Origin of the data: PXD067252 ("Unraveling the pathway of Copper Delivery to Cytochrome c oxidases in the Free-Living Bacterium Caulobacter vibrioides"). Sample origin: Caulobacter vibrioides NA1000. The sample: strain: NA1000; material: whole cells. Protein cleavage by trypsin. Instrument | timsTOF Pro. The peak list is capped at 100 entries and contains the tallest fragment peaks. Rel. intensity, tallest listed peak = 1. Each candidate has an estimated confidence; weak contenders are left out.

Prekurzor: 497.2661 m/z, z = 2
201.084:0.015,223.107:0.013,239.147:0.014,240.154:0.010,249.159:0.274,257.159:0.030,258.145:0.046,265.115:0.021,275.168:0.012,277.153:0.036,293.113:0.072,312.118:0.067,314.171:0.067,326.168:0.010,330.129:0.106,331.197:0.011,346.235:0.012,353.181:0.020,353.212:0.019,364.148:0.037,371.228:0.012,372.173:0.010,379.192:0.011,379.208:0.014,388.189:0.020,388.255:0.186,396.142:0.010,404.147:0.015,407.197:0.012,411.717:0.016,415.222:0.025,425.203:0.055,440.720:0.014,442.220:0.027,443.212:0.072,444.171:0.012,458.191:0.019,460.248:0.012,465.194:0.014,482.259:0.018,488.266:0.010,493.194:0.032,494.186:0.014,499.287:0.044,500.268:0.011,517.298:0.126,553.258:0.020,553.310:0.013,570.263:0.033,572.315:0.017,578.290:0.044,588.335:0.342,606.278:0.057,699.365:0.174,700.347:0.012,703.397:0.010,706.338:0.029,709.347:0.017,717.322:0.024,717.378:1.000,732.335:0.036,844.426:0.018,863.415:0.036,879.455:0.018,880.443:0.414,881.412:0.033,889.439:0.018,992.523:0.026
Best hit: LYEAELQK
Probability: 99%
Molecular formula: C45H72N10O15
Theoretical neutral mass: 992.5179 Da
Share of listed intensity explained: 81%
Neutral mass: 992.518 Da
Marked peaks: 249.159 is a(2) | 257.159 is y(2)-H2O | 258.145 is y(2)-NH3 | 275.168 is y(2) | 277.153 is b(2) | 293.113 is internal-YE | 312.118 is internal-EAE-H2O | 314.171 is internal-AEL | 330.129 is internal-EAE | 364.148 is internal-YEA | 371.228 is y(3)-NH3 | 388.189 is b(3)-H2O | 388.255 is y(3) | 440.720 is y(7)++ | 443.212 is internal-EAEL | 488.266 is precursor-H2O++ | 493.194 is internal-YEAE | 499.287 is y(4)-H2O | 500.268 is y(4)-NH3 | 517.298 is y(4) | 588.335 is y(5) | 606.278 is b(5) | 699.365 is y(6)-H2O | 700.347 is y(6)-NH3 | 717.378 is y(6) | 863.415 is y(7)-NH3 | 880.443 is y(7)